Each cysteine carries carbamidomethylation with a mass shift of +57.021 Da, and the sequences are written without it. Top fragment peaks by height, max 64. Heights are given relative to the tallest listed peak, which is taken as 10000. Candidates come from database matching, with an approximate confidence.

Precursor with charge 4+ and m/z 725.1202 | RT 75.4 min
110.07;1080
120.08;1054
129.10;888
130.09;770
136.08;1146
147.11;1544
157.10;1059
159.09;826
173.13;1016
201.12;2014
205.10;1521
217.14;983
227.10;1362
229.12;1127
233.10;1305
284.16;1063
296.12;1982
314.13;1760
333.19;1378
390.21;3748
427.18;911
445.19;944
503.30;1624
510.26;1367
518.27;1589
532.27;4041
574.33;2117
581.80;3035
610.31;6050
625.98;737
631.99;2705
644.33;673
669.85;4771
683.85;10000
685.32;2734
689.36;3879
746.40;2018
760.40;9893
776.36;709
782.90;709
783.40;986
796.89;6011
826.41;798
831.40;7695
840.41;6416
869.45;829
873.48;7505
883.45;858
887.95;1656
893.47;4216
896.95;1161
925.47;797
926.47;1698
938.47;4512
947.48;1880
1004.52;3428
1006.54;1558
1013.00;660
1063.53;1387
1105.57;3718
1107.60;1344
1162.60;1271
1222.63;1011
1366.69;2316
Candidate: RVAENDLAGHVGFPESITMIADALGWK (confidence 99%)
Chemical formula: C129H201N35O39S; Calculated monoisotopic mass: 2896.4542 Da; Error: -0.9 ppm; Cleavages seen: 19 of 26; Neutral mass: 2896.452 Da; Stretches of unproven order: R1-D6, L7-A8, P14-E15
Peak annotations: 110.07 -> imm(H), 120.08 -> b2-NH3 2+, 129.10 -> y1-H2O, 130.09 -> y1-NH3, 147.11 -> y1, 157.10 -> internal-VG, 159.09 -> imm(W), 173.13 -> internal-SI-CO, 201.12 -> internal-SI, 205.10 -> internal-TM-CO, 227.10 -> internal-PE, 229.12 -> internal-DL, 233.10 -> internal-TM, 296.12 -> internal-PES-H2O, 314.13 -> internal-PES, 333.19 -> y2, 390.21 -> y3, 503.30 -> y4, 532.27 -> b10 2+, 574.33 -> y5, 581.80 -> b11 2+, 610.31 -> b12 2+, 631.99 -> b18 3+, 683.85 -> b13 2+, 685.32 -> b6, 689.36 -> y6, 760.40 -> y7, 796.89 -> b15 2+, 831.40 -> b16-H2O 2+, 840.41 -> b16 2+, 869.45 -> b8, 873.48 -> y8, 887.95 -> b17-H2O 2+, 896.95 -> b17 2+, 926.47 -> b9, 938.47 -> b18-H2O 2+, 947.48 -> b18 2+, 1004.52 -> y9, 1013.00 -> b19 2+, 1063.53 -> b10, 1105.57 -> y10, 1162.60 -> b11, 1366.69 -> b13

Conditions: Peptides were produced with trypsin as the protease. Instrument: Orbitrap Exploris 480 (fragmentation by HCD).